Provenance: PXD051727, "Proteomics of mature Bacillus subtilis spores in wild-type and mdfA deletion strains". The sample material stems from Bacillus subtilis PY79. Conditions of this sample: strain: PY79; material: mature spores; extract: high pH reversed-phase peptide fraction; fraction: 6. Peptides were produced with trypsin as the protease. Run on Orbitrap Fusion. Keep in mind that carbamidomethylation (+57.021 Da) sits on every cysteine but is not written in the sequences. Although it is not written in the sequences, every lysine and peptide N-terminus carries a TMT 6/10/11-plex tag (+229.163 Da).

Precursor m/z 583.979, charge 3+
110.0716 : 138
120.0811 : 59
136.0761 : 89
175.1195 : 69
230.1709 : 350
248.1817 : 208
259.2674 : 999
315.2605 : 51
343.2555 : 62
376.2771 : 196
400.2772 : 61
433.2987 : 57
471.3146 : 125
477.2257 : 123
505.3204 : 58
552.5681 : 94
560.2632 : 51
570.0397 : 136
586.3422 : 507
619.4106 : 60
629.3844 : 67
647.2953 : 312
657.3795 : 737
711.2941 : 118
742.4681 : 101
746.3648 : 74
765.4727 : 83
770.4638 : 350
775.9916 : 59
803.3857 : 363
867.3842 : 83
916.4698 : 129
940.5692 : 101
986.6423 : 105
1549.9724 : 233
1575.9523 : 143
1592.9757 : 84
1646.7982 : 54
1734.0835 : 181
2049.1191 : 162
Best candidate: LGAN[Deamidated]AILGVSM[Oxidation]ACAR [99%]
Explained intensity: 55% | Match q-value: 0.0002 | Protein: Enolase (eno, P37869) | Location: 106-120 | Species: Bacillus subtilis | Stretches of unproven order: S10-M11, A12-A14
Peak annotations:
y1	175.1195
cleaved tag	230.1709
a1	315.2605
b1	343.2555
b2	400.2772
b3	471.3146
y4	477.2257
y5-CH4SO	560.2632
b4	586.3422
a5	629.3844
y6-CH4SO	647.2953
b5	657.3795
y6	711.2941
a6	742.4681
y7-CH4SO	746.3648
b6	770.4638
y8-CH4SO	803.3857
y8	867.3842
y9-CH4SO	916.4698
b8	940.5692